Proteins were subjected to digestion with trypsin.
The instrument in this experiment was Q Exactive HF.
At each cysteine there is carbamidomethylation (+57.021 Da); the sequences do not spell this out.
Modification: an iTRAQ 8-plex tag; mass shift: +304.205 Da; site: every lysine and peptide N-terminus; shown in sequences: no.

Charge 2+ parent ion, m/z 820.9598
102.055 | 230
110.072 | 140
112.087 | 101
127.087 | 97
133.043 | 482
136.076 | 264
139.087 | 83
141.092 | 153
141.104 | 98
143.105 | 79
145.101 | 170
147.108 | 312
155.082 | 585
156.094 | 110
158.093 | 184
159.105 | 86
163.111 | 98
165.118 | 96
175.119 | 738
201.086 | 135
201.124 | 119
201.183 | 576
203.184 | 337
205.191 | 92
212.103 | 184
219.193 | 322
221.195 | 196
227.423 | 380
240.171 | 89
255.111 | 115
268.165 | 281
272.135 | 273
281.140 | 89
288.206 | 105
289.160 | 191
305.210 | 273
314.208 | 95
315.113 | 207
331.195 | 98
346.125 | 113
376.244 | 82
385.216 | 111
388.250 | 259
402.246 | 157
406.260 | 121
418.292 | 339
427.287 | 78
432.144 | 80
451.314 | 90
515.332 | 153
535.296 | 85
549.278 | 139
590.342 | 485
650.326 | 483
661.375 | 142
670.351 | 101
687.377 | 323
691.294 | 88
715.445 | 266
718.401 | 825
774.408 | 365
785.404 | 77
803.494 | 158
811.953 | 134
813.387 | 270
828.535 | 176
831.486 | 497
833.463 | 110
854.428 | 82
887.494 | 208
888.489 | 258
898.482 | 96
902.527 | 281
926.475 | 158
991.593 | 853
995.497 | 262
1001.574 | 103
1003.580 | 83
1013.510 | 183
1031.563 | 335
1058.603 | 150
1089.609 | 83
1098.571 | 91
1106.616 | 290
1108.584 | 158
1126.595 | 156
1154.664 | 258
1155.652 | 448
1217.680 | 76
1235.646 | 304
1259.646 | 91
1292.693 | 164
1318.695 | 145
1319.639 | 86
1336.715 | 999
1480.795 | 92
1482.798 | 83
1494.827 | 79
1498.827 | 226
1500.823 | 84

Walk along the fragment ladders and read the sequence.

The precursor at m/z 820.9598, charge 2+, has a neutral mass of 1639.905 Da.

With water plus a proton (19.018) as the starting point, the y ladder from the C-terminus reads:
y1 175.119: +156.101 = R
y2 289.160: +114.041 = N
y3 402.246: +113.086 = L/I
y4 515.332: +113.086 = L/I
y6 715.445: +200.113 = a gap that may be L/I + S, or T + V (this step gives no order)
y7 828.535: +113.090 = L/I
y8 991.593: +163.058 = Y
y9 1106.616: +115.023 = D
y10 1235.646: +129.030 = E
From the final y ion to the full peptide (MH+): 405.27 = T with the terminal +304.21

Reading from the N-terminal end, the b series starts at a proton (1.007):
b1 406.260: +405.253 = T with the terminal +304.21
b2 535.296: +129.036 = E
b3 650.326: +115.030 = D
b4 813.387: +163.061 = Y
b5 926.475: +113.088 = L/I
b6 1013.510: +87.035 = S
b7 1126.595: +113.085 = L/I

Peptide match TEDYLSLILNR; calc. mass 1639.909 Da. The masses do not tell L from I, so that choice is not read from the ladders.

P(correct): 99%
Assignments:
y1 175.119
y2 289.160
y3 402.246
y4 515.332
y6 715.445
y7 828.535
y8 991.593
y9 1106.616
y10 1235.646
b1 406.260
b2 535.296
b3 650.326
b4 813.387
b5 926.475
b6 1013.510
b7 1126.595
y1-NH3 158.093
y2-NH3 272.135
y3-NH3 385.216
y9-NH3 1089.609
b6-H2O 995.497
b7-H2O 1108.584
a5 898.482
parent-H2O++ 811.953
internal-LSL 314.208
imm E 102.055
imm R-NH3 112.087
imm Y 136.076
whole tag 305.210